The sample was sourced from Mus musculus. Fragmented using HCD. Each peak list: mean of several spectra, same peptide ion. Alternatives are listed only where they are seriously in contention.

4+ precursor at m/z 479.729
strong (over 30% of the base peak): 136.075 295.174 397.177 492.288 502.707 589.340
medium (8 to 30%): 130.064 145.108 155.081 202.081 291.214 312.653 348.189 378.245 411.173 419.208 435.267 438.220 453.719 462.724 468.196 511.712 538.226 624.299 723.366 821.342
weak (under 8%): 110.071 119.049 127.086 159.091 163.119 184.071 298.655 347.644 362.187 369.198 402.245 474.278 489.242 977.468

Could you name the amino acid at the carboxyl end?
Lysine (K)

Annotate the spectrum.
- 492.288: y4
- 136.075: immonium Y
- 502.707: b7-H2O 2+
- 295.174: y5 2+
- 589.340: y5
- 435.267: y3
- 291.214: y1
- 468.196: b6 2+
- 312.653: b4-H3PO4 2+
- 378.245: y2
- 624.299: b4-H3PO4
- 438.220: b3-H3PO4
- 511.712: b7 2+
- 145.108: whole tag
- 419.208: b6-H3PO4 2+
- 155.081: int. PG
- 538.226: b8-H2O 2+
- 723.366: b5-H3PO4
- 411.173: b5 2+
- 462.724: b7-H3PO4 2+
- 202.081: int. NS
- 821.342: b5
- 127.086: int. PG-CO
- 184.071: int. NS-H2O
- 369.198: b2
- 159.091: immonium W
- 474.278: y4-H2O
- 362.187: b5-H3PO4 2+
- 110.071: immonium H

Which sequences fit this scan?
[iTRAQ4plex]-SHS[Phospho]WVNSAYAPGGSK[iTRAQ4plex]
Certainty: 90%
Lower-ranked matches: [iTRAQ4plex]-S[Phospho]HSWVNSAYAPGGSK[iTRAQ4plex], 10%

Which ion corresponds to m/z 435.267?
At m/z 435.267 the ion is y3, which denotes the last 3 residues (GSK), charge 1+.

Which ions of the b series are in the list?
b2, b5, b6 and b7.